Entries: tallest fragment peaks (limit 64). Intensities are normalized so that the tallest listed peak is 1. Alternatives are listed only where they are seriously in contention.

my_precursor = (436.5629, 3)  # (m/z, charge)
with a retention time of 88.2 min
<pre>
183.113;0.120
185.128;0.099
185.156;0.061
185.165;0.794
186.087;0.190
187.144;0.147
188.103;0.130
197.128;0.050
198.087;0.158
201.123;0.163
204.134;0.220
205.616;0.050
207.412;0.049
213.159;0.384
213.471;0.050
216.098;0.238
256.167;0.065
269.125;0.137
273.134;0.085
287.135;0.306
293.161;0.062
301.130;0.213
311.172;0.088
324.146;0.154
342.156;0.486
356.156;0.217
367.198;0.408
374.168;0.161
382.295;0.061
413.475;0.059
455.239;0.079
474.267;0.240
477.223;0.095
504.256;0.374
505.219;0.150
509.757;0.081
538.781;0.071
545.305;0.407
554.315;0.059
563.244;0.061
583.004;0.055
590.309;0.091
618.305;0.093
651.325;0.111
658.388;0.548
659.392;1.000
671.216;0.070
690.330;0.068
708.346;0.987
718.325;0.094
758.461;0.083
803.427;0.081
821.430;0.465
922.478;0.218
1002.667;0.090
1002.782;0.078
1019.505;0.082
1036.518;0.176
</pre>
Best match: ISANTIGFHYGK
Chance of being right: 99%
Modifications: none | Calculated mass: 1306.6670 Da | Precursor error: -0.1 ppm | Intensity explained: 41% | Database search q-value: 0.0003 | Protein: Superoxide dismutase (sodB, Q8KD44) | Termini: one end was not made by the enzyme | Order not shown by the fragments: I1-S2, G11-K12
Fragment matches:
| m/z | ion |
|---|---|
| 204.134 | y2 |
| 367.198 | y3 |
| 504.256 | y4 |
| 651.325 | y5 |
| 708.346 | y6 |
| 821.430 | y7 |
| 922.478 | y8 |
| 1036.518 | y9 |
| 201.123 | b2 |
| 509.757 | y9-H2O 2+ |
| 183.113 | b2-H2O |
| 269.125 | ANT-H2O internal |
| 287.135 | ANT internal |
| 342.156 | GFH internal |
| 374.168 | SANT internal |
| 455.239 | IGFH internal |
| 505.219 | GFHY internal |

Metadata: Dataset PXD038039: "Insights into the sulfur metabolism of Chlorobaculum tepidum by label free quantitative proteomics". Sample origin: Chlorobaculum tepidum TLS. Recorded for this sample: material: whole cell lysate; time: 40 hours post incubation. Digested with trypsin. Fragmented using HCD.